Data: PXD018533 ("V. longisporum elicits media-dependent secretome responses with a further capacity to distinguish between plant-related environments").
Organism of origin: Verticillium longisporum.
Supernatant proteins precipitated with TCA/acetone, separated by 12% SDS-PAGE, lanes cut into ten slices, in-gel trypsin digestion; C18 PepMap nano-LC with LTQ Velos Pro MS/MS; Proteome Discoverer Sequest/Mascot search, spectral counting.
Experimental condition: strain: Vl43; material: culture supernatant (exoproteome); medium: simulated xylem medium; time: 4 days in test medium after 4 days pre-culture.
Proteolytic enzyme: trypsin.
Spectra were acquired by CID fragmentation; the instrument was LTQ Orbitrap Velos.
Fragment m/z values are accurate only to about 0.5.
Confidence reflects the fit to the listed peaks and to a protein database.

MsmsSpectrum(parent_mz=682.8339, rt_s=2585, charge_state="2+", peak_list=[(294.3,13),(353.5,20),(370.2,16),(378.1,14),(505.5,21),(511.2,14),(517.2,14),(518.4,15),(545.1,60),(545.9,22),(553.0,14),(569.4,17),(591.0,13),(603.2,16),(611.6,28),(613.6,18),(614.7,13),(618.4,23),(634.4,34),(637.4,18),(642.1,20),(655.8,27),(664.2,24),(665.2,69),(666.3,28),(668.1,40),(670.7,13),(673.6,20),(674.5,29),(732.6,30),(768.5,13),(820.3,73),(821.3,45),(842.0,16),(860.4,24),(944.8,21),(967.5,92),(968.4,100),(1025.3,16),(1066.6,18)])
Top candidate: LGGAVFWESAGDR (0.99)
Modified residues: none
Elemental formula: C61H89N17O19
Monoisotopic mass: 1363.6521 Da
Precursor error: +0.9 ppm
Cleavages seen: 6 of 12
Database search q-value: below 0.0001
Stretches of unproven order: L1-G3, S9-R13
Annotated peaks: 967.5 y8+ | 820.3 y7+ | 821.3 y7+ M+1 | 634.4 y6+ | 860.4 b8+ | 505.5 y5+ | 1066.6 y9+ | 569.4 y10++ | 370.2 a5+